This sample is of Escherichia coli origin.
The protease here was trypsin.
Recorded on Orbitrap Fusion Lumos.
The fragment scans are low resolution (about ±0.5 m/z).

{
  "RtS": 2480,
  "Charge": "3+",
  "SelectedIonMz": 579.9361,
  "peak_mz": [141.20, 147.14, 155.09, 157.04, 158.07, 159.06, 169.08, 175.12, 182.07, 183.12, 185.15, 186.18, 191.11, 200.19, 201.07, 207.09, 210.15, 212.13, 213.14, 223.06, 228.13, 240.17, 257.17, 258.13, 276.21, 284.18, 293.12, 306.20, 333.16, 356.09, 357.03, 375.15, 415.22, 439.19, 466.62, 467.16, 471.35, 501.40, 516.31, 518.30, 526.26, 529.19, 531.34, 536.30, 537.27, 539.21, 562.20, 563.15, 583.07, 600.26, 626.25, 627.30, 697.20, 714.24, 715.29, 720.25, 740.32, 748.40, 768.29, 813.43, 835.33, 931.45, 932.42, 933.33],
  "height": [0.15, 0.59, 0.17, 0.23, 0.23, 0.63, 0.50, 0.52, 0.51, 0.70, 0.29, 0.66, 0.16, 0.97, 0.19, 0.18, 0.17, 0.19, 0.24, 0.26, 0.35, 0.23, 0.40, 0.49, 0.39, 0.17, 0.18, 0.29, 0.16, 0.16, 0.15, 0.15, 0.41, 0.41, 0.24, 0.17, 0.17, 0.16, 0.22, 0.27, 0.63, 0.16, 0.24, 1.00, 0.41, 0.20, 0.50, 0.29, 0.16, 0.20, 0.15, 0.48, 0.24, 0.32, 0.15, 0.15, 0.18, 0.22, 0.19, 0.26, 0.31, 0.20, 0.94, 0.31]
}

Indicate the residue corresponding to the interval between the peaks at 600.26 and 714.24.
The separation is 113.98, consistent with asparagine (N) at residue mass 114.04.

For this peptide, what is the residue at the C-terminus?
That is lysine (K).

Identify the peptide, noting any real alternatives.
ANNSGRNPNWTSYEK
Assignment confidence: 0.99
Other possibilities: none

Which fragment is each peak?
{"186.18": "b2", "526.26": "y4", "159.06": "imm. W", "147.14": "y1", "169.08": "b2-NH3", "627.30": "y5", "439.19": "y3", "276.21": "y2", "714.24": "b7", "813.43": "y6", "158.07": "a2", "600.26": "b6", "715.29": "b7 isotope"}

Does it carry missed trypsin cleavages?
1 left uncut: after R6.

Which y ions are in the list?
y1, y2, y3, y4, y5 and y6.

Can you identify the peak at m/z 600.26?
Peak m/z 600.26 -> b6: the first 6 residues (ANNSGR), charge 1+.

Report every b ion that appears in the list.
b2, b6 and b7.